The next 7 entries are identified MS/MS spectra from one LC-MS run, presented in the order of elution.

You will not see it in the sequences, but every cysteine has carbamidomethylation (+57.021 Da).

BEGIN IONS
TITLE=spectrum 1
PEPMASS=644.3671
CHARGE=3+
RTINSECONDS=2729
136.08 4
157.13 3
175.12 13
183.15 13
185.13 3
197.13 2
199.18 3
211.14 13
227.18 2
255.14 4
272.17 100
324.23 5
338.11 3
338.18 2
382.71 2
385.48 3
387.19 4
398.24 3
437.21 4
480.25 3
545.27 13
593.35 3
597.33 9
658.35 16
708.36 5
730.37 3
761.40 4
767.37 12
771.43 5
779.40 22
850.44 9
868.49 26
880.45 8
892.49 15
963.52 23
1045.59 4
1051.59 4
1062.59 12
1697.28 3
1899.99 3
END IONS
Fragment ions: 175.12 y1 +R; 272.17 y2 +P; 545.27 y5 +GTD; 658.35 y6 +L; 771.43 y7 +I; 868.49 y8 +P; 480.25 b4; 593.35 b5 +L; 708.36 b6 +D; 779.40 b7 +A; 892.49 b8 +I; 963.52 b9 +A; 1062.59 b10 +V; 255.14 y2-17; 197.13 b2-18; 761.40 b7-18; 157.13 internal AI-28; 183.15 internal PI-28; 185.13 internal AI; 199.18 internal IL-28; 211.14 internal PI; 227.18 internal IL; 324.23 internal PIL; 387.19 internal LGTD; 437.21 internal HLDA
Peptide candidates:
1. LTQHLDAIAVPILGTDPR as its M+1 isotope (0.99)
Organism: Pseudoramibacter alactolyticus
Order not fixed by the main ion series: L1-H4, G14-D16

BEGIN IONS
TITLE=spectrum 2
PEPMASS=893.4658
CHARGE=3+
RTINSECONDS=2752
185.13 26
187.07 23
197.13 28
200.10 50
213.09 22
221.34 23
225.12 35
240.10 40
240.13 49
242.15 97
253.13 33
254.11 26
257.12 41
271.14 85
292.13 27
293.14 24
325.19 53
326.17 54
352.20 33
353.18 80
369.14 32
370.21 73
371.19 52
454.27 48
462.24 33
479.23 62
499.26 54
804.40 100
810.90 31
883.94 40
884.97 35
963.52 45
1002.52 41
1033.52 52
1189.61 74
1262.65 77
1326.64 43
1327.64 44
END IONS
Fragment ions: 804.40 y7; 1189.61 y12; 1326.64 y13 +H; 883.94 y17(2+); 1033.52 y20(2+) +GEL; 242.15 b2 +IQ; 370.21 b3 +Q; 499.26 b4 +E; 1262.65 y13-64; 225.12 b2-17; 352.20 b3-18; 353.18 b3-17; 326.17 internal IPD; 371.19 internal QEI; 1327.64 y13 iso1
Peptide candidates:
1. IQQEIGELPMVLHGGTGIPDAM[+15.9949]VQK as its M+1 isotope (0.85)
Organism: Pseudoramibacter alactolyticus
Order not fixed by the main ion series: I1-Q2, G6-L8, P9-L12, G14-I18, P19-K25

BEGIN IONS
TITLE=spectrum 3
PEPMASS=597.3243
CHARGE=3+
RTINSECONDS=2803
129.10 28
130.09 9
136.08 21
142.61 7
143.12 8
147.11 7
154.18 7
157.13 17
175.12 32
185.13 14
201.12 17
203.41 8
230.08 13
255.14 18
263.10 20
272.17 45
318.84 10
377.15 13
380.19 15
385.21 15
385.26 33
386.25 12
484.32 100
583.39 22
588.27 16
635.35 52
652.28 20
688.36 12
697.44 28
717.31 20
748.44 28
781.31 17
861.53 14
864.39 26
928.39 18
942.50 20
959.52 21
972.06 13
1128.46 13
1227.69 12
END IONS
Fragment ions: 175.12 y1 +R; 272.17 y2 +P; 385.26 y3 +I; 484.32 y4 +V; 583.39 y5 +V; 697.44 y6 +N; 959.52 y8 +FD; 201.12 b2 +LS; 255.14 y2-17; 942.50 y8-17; 230.08 internal DN; 263.10 internal FD; 377.15 internal FDN
Peptide candidates:
1. LSNTTDVVFDNVVIPR as its M+1 isotope (0.98)
Organism: Pseudoramibacter alactolyticus
Order not fixed by the main ion series: L1-S2, N3-V8, F9-D10

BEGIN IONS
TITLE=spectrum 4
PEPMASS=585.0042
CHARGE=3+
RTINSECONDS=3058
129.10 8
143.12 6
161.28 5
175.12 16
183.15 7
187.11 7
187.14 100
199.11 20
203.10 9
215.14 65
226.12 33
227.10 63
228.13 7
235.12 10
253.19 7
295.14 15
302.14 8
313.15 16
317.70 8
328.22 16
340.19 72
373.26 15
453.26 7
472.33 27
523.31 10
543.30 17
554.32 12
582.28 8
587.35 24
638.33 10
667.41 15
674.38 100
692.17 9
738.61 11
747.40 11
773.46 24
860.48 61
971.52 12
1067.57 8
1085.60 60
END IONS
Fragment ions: 175.12 y1 +R; 373.26 y3 +VV; 472.33 y4 +V; 587.35 y5 +D; 674.38 y6 +S; 773.46 y7 +V; 860.48 y8 +S; 1085.60 y10 +PQ; 543.30 y10(2+); 215.14 b2 +TI; 328.22 b3 +L; 554.32 b5 +PE; 667.41 b6 +I; 971.52 y9-17; 187.14 a2; 187.11 internal SV; 199.11 internal PE-28; 226.12 internal PQ; 227.10 internal PE; 295.14 internal PQS-18; 302.14 internal VSD; 313.15 internal PQS; 340.19 internal LPE
Peptide candidates:
1. TILPEIPQSVSDVVVR as its M+1 isotope (0.99)
Organism: Pseudoramibacter alactolyticus
Order not fixed by the main ion series: T1-I2, P4-E5, P7-Q8

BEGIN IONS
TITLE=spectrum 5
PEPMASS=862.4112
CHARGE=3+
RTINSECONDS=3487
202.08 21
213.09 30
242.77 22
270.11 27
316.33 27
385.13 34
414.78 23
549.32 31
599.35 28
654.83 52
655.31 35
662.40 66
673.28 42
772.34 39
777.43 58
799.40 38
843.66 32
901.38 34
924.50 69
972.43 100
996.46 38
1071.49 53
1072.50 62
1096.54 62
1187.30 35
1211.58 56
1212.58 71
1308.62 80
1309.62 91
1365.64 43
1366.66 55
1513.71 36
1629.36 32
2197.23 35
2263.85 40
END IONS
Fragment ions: 549.32 y4; 662.40 y5 +L; 777.43 y6 +D; 924.50 y7 +F; 1096.54 y9 +GD; 1211.58 y10 +D; 1308.62 y11 +P; 1365.64 y12 +G; 673.28 b6; 772.34 b7 +V; 901.38 b8 +E; 972.43 b9 +A; 1071.49 b10 +V; 213.09 internal PD; 270.11 internal GPD; 385.13 internal PDGD; 1072.50 b10 iso1; 1212.58 y10 iso1; 1309.62 y11 iso1
Peptide candidates:
1. KNEGDEVEAVFGPDGDFDLNFIR as its M+2 isotope (0.99)
Organism: Pseudoramibacter alactolyticus
Order not fixed by the main ion series: K1-E6, G15-D16, N20-R23

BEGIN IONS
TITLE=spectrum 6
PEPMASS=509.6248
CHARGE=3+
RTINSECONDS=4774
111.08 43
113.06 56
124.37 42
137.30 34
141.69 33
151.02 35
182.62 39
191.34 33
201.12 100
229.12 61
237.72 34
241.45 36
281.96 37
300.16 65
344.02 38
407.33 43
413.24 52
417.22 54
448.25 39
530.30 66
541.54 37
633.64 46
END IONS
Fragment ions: 417.22 y3 +NQR; 530.30 y4 +L; 229.12 b2 +DL; 300.16 b3 +A; 413.24 b4 +L; 201.12 a2
Peptide candidates:
1. DLALIIEEVLNQR as its M+1 isotope (0.90)
Organism: Pseudoramibacter alactolyticus
Order not fixed by the main ion series: D1-L2, I5-V9, N11-R13

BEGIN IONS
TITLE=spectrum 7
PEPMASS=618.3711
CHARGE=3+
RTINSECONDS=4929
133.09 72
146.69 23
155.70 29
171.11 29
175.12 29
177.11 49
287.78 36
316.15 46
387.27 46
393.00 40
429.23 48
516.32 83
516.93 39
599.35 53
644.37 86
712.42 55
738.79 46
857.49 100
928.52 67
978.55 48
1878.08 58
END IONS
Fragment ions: 175.12 y1 +R; 387.27 y3 +VI; 516.32 y4 +E; 644.37 y5 +Q; 857.49 y7 +NV; 928.52 y8 +A; 599.35 y11(2+) +GIV; 316.15 b3 +LSD; 429.23 b4 +L; 712.42 b7 +ILG; 171.11 internal LG
Peptide candidates:
1. LSDLILGIVANVQEVIR as its M+1 isotope (0.99)
Organism: Pseudoramibacter alactolyticus
Order not fixed by the main ion series: L1-D3, I8-V9, N11-V12, V15-I16

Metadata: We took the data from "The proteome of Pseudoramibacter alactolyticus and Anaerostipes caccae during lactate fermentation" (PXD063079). Species in the dataset: Anaerostipes caccae and Pseudoramibacter alactolyticus. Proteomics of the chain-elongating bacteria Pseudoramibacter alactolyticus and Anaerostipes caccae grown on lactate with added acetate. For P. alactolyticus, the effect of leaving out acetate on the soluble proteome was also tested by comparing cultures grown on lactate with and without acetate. Proteins were digested with trypsin. Spectra from Q Exactive, fragmentation method HCD.